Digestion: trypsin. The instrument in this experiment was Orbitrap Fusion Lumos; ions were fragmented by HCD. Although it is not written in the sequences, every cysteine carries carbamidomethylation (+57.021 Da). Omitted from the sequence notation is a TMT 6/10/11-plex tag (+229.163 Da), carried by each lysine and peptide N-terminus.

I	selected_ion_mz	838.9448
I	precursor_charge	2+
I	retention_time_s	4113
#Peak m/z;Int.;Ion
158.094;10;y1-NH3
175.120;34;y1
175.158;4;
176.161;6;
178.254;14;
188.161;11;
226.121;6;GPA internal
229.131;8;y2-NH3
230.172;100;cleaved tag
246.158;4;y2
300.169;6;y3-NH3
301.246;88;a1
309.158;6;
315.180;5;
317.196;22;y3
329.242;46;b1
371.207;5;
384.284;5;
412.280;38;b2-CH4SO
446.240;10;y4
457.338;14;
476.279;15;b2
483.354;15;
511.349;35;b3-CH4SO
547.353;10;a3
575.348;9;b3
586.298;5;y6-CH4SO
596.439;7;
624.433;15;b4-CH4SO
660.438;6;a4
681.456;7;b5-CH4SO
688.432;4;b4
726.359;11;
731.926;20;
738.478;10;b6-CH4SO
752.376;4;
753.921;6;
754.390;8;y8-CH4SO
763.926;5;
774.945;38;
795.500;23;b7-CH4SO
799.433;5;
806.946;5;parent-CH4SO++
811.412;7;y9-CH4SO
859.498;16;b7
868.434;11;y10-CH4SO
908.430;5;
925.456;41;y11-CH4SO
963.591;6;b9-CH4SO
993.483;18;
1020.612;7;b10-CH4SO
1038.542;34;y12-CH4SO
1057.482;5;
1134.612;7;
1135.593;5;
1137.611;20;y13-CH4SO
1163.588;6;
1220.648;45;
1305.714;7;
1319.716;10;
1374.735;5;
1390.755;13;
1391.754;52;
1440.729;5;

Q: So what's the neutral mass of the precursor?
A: Mass (neutral) 1675.875 Da, computed as (m/z − 1.00728) × 2.

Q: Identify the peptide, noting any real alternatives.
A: VM[+15.9949]VIGGGPAGM[+15.9949]EAAR
Probability correct: 99%
Runners-up: nothing close

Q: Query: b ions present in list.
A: b1, b2, b3, b4 and b7.

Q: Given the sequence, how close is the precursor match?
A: The theoretical value, m/z 838.9367, yields a relative error of +9.7 ppm.

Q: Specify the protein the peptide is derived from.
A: NADH:flavin oxidoreductase/NADH oxidase (Dhaf_1659, B8FPP1), residues 492 to 506.

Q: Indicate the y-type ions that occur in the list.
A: y1, y2, y3 and y4.